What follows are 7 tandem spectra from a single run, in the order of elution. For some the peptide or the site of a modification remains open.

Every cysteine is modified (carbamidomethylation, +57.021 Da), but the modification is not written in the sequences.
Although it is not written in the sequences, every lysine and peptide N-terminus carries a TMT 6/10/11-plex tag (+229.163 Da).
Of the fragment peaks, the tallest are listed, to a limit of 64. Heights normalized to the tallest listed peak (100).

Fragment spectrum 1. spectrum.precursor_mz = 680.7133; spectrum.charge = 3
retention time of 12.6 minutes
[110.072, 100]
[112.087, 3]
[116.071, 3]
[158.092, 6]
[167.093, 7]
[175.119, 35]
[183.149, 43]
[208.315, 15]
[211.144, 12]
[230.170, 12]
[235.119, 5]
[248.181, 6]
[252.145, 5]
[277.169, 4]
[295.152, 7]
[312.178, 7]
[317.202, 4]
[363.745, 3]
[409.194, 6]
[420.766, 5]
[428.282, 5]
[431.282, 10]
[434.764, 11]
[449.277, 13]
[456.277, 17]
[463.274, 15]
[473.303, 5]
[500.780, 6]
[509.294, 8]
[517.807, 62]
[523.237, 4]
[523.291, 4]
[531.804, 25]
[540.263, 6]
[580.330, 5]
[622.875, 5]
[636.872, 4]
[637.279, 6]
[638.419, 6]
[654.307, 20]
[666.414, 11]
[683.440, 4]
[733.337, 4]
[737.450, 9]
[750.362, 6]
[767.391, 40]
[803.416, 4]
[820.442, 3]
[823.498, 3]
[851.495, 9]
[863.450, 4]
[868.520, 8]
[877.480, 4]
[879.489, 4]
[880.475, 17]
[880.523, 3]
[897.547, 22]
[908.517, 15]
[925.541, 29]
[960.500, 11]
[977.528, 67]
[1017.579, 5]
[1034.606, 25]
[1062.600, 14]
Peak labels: y1 at 175.119; y2 at 312.178; y4 at 540.263; y5 at 654.307; y6 at 767.391; y7 at 880.475; y8 at 977.528; b1 at 317.202; b2 at 473.303; b4 at 683.440; b6 at 868.520; b6++ at 434.764; b7 at 925.541; b7++ at 463.274; b8 at 1062.600; b8++ at 531.804; b9++ at 580.330; b10++ at 636.872; y1-NH3 at 158.092; y2-NH3 at 295.152; y3-NH3 at 409.194; y4-NH3 at 523.237; y5-NH3 at 637.279; y6-NH3 at 750.362; y7-NH3 at 863.450; y8-NH3 at 960.500; b2-NH3 at 456.277; b3-NH3++ at 277.169; b4-NH3 at 666.414; b5-NH3 at 737.450; b6-NH3 at 851.495; b7-NH3 at 908.517; b8-NH3++ at 523.291; a7 at 897.547; a8 at 1034.606; internal PL-CO at 183.149; internal PL at 211.144; internal HP at 235.119; immonium H at 110.072; immonium R-NH3 at 112.087; tag ion at 230.170
Best hit: SRPLANGHPILNNNHR at M+1 (prob. 99%)

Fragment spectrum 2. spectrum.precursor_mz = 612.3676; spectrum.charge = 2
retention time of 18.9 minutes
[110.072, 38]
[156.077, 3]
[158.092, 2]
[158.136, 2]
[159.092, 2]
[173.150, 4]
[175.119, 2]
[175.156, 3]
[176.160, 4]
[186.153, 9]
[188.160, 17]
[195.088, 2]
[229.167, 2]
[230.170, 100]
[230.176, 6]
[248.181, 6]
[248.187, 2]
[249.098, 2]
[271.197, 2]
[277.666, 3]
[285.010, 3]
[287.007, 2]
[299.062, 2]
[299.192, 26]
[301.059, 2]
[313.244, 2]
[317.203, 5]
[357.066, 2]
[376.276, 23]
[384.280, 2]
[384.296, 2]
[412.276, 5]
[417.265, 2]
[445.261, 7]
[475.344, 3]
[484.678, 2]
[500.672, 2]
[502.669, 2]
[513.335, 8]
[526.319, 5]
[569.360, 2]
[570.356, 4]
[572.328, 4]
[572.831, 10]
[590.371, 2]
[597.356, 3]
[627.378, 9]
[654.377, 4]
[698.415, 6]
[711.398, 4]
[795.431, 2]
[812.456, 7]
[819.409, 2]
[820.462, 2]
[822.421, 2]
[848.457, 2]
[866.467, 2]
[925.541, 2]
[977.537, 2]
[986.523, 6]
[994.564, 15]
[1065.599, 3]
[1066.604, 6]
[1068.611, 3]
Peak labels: y1 at 376.276; y2 at 513.335; y3 at 570.356; y4 at 627.378; y5 at 698.415; y6 at 812.456; y7 at 925.541; b1 at 299.192; b2 at 412.276; b3 at 526.319; b4 at 597.356; b5 at 654.377; b6 at 711.398; b7 at 848.457; y6-NH3 at 795.431; a1 at 271.197; a2 at 384.280; a4 at 569.360; a7 at 820.462; immonium H at 110.072; tag ion at 230.170
Best hit: S[Dehydrated]INAGGHK (prob. 90%)

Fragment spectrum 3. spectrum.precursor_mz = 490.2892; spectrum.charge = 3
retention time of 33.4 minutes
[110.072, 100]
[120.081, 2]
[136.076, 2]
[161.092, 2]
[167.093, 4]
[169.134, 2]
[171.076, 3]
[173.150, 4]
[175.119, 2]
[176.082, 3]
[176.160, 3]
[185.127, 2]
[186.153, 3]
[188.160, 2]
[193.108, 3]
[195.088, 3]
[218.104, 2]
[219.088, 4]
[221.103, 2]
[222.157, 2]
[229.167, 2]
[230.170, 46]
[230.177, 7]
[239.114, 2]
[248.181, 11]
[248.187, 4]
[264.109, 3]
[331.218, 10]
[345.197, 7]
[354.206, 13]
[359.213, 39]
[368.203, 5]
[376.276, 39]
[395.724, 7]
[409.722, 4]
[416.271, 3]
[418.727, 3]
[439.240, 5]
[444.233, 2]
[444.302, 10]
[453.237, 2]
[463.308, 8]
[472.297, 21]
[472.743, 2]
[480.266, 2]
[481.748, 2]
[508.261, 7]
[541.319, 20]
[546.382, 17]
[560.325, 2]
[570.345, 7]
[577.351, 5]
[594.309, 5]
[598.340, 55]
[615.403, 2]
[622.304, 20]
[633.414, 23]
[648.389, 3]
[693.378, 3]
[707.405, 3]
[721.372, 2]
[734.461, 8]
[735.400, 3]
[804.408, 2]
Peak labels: y1 at 376.276; y3 at 546.382; y4 at 633.414; y5 at 734.461; b1 at 359.213; b2 at 472.297; b3 at 541.319; b4 at 598.340; b5 at 735.400; b5++ at 368.203; b6++ at 418.727; y4-H2O at 615.403; b6-H2O++ at 409.722; b7-H2O++ at 453.237; b8-H2O++ at 481.748; a1 at 331.218; a2 at 444.302; a4 at 570.345; a5 at 707.405; internal GH-CO at 167.093; internal GH at 195.088; internal HT-H2O at 221.103; internal HT at 239.114; internal S[Dehydrated]GH at 264.109; immonium H at 110.072; tag ion at 230.170
Best hit: EIS[Dehydrated]GHTSGIK (prob. 90%)

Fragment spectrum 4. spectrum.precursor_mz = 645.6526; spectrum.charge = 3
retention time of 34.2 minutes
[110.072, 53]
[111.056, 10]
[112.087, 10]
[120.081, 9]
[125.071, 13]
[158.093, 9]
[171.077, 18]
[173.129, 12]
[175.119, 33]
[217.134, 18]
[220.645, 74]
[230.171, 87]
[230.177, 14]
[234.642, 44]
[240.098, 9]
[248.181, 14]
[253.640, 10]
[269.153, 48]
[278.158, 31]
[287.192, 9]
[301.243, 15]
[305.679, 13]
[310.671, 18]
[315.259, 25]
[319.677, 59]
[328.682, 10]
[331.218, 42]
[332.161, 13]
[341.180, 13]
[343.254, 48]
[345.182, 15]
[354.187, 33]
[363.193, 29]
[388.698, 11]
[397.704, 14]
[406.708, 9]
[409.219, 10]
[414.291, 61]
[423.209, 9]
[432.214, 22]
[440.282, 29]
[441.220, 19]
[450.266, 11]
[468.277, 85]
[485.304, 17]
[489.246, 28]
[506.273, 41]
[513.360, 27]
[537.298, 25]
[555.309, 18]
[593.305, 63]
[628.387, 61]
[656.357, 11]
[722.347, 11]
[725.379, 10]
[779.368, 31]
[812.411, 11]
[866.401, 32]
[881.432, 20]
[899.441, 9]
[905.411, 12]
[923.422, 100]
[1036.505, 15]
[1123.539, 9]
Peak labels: y1 at 175.119; y3 at 409.219; y4 at 506.273; y4++ at 253.640; y5 at 593.305; y6 at 722.347; y7 at 779.368; y8 at 866.401; y9 at 923.422; y10 at 1036.505; y11 at 1123.539; b1 at 331.218; b2 at 468.277; b2++ at 234.642; b3 at 555.309; b3++ at 278.158; b4 at 656.357; b4++ at 328.682; b5 at 725.379; b5++ at 363.193; b6 at 812.411; b6++ at 406.708; b7 at 899.441; y1-NH3 at 158.093; y4-NH3 at 489.246; y9-H2O at 905.411; b2-H2O at 450.266; b3-H2O at 537.298; b3-H2O++ at 269.153; b4-H2O++ at 319.677; b5-H2O++ at 354.187; b6-H2O++ at 397.704; b7-H2O at 881.432; b7-H2O++ at 441.220; a2 at 440.282; internal TS[Dehydrated] at 171.077; internal SPF at 332.161; immonium H at 110.072; immonium R-NH3 at 112.087; immonium F at 120.081; tag ion at 230.171
Best hit: THSTS[Dehydrated]SSLGSGESPFSR (prob. 75%) / THSTSS[Dehydrated]SLGSGESPFSR (prob. 10%)

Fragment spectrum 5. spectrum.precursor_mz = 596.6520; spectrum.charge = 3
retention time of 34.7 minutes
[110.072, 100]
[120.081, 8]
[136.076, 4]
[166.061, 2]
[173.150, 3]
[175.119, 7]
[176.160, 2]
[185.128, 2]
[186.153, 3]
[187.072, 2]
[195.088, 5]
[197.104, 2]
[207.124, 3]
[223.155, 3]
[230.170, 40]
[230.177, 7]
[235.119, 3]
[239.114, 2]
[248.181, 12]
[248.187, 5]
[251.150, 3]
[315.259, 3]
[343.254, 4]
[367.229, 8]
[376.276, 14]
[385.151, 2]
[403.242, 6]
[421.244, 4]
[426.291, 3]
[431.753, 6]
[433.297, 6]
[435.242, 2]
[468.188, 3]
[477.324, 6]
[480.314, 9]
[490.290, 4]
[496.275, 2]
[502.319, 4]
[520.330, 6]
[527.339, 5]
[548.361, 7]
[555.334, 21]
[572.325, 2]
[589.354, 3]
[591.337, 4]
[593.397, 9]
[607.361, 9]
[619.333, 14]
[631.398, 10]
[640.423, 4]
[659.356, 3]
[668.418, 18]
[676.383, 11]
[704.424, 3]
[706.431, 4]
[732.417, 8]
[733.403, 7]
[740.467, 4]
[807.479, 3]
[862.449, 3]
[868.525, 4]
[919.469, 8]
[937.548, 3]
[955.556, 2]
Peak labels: y1 at 376.276; y2 at 433.297; y3 at 520.330; y4 at 607.361; y5 at 676.383; y6 at 733.403; y7 at 862.449; y8 at 919.469; b1 at 343.254; b2 at 490.290; b3 at 619.333; b4 at 732.417; b5++ at 435.242; y3-H2O at 502.319; y4-H2O at 589.354; y5-NH3 at 659.356; b2-CH4SO at 426.291; b3-CH4SO at 555.334; b4-CH4SO at 668.418; a1 at 315.259; a3 at 591.337; a4 at 704.424; internal GE at 187.072; internal HG at 195.088; internal LH-CO at 223.155; internal LH at 251.150; immonium H at 110.072; tag ion at 230.170
Best hit: LM[Oxidation]ELHGEGS[Dehydrated]SSGK (prob. 70%) / LM[Oxidation]ELHGEGSS[Dehydrated]SGK (prob. 20%)

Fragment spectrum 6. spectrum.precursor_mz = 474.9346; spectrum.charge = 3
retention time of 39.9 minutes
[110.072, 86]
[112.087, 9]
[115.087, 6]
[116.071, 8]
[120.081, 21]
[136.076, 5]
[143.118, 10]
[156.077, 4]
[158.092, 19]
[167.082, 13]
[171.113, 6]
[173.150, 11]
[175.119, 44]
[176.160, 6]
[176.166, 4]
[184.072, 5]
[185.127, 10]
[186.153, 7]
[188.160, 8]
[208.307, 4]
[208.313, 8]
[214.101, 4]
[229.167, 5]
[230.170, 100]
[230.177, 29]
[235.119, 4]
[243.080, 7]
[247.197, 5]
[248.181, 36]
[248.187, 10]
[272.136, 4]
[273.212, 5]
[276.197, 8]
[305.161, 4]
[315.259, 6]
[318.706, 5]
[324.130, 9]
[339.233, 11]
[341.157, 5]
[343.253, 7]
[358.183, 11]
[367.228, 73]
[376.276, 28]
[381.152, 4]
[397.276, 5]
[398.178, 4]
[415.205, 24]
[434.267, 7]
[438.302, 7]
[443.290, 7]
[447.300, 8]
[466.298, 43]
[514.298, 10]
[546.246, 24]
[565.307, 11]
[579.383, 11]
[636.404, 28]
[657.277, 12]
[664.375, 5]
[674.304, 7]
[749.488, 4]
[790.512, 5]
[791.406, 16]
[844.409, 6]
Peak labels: y1 at 175.119; y3 at 358.183; y4 at 415.205; y5 at 546.246; y6 at 674.304; y8 at 844.409; b1 at 367.228; b2 at 466.298; b3 at 579.383; b4 at 636.404; b4++ at 318.706; b5 at 749.488; y1-NH3 at 158.092; y2-NH3 at 272.136; y3-NH3 at 341.157; y4-NH3 at 398.178; y6-NH3 at 657.277; a1 at 339.233; a2 at 438.302; internal IG-CO at 143.118; internal S[Dehydrated]N-CO at 156.077; internal IG at 171.113; internal S[Dehydrated]N at 184.072; immonium H at 110.072; immonium R-NH3 at 112.087; tag ion at 230.170
Best hit: HVIGLQMGS[Dehydrated]NR (prob. 90%)

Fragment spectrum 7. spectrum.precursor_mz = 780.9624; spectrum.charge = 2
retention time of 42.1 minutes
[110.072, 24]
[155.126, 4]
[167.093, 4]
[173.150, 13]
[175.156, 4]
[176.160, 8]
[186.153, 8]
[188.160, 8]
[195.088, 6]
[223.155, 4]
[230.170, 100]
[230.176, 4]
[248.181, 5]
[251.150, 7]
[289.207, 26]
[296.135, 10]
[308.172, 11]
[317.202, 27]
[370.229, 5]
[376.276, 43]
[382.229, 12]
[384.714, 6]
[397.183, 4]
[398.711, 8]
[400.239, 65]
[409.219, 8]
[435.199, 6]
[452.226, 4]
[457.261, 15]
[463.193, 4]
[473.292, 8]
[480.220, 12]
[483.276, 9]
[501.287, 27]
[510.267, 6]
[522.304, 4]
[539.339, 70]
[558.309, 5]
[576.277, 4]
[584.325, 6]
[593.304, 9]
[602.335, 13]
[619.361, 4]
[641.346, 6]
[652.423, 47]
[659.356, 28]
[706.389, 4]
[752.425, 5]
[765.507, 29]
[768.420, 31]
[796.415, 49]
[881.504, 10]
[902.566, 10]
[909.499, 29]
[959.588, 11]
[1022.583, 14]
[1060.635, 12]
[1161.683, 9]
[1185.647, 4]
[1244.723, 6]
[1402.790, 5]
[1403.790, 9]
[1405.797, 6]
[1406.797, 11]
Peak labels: y1 at 376.276; y2 at 539.339; y3 at 652.423; y4 at 765.507; y5 at 902.566; y6 at 959.588; y7 at 1060.635; y8 at 1161.683; y9 at 1244.723; b1 at 317.202; b2 at 400.239; b3 at 501.287; b4 at 602.335; b5 at 659.356; b6 at 796.415; b6++ at 398.711; b7 at 909.499; b8 at 1022.583; b9 at 1185.647; b2-H2O at 382.229; b3-H2O at 483.276; b4-H2O at 584.325; b5-H2O at 641.346; a1 at 289.207; a3 at 473.292; a6 at 768.420; a7 at 881.504; internal GH-CO at 167.093; internal GH at 195.088; internal HL-CO at 223.155; internal HL at 251.150; internal TGH at 296.135; internal GHL at 308.172; internal TTGH at 397.183; internal TGHL at 409.219; immonium H at 110.072; tag ion at 230.170
Best hit: ST[Dehydrated]TTGHLIYK (prob. 90%)

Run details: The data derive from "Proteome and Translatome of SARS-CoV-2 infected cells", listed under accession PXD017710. The sample material stems from Homo sapiens. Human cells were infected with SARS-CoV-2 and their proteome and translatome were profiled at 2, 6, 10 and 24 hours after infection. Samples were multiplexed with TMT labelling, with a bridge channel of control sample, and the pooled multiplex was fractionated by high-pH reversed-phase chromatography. The sample: run type: fraction series; material: cells; fraction: 8. Protease for the digest: trypsin. Precursors were fragmented using HCD; instrument: Q Exactive HF.